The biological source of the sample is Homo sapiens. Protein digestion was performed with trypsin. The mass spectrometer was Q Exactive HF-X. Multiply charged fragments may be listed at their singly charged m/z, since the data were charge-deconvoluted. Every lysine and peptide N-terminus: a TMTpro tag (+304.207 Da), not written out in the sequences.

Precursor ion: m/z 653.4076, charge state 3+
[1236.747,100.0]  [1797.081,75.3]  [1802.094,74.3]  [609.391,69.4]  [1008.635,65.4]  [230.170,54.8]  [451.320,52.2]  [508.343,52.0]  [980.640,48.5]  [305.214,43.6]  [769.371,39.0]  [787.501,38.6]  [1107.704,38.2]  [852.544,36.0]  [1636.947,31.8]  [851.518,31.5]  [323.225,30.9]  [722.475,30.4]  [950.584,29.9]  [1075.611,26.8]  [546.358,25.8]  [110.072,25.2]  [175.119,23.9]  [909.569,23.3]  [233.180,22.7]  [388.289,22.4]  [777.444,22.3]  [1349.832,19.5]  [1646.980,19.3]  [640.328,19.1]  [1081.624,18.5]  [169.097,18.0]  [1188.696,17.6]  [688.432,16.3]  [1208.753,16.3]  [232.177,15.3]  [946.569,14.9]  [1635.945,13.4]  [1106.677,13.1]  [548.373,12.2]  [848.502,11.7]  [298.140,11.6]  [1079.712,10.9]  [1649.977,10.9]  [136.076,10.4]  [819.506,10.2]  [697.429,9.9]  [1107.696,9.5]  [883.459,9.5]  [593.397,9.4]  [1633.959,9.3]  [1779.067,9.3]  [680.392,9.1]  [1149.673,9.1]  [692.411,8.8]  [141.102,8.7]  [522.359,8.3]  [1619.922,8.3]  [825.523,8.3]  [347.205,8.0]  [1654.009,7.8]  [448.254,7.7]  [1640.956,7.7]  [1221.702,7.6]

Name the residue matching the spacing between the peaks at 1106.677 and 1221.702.
The residue mass of aspartate (D) is 115.027, which matches the gap of 115.025.

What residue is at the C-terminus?
K = lysine.

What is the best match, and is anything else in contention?
KDGVVEITGK - 99%

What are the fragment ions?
{"305.214": "whole tag", "451.320": "y1", "508.343": "y2", "609.391": "y3", "722.475": "y4", "851.518": "y5", "852.544": "b2", "909.569": "b3", "950.584": "y6", "980.640": "a4", "1008.635": "b4", "1079.712": "a5", "1106.677": "y8", "1107.704": "b5", "1208.753": "a6", "1221.702": "y9", "1236.747": "b6", "1349.832": "b7"}

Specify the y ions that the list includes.
y1, y2, y3, y4, y5, y6, y8 and y9.

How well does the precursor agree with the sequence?
Theoretical m/z 653.4083; mass error -1.0 ppm.

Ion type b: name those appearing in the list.
b2, b3, b4, b5, b6 and b7.

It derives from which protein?
Heat shock protein beta-1 (HSPB1, P04792), residues 114 to 123.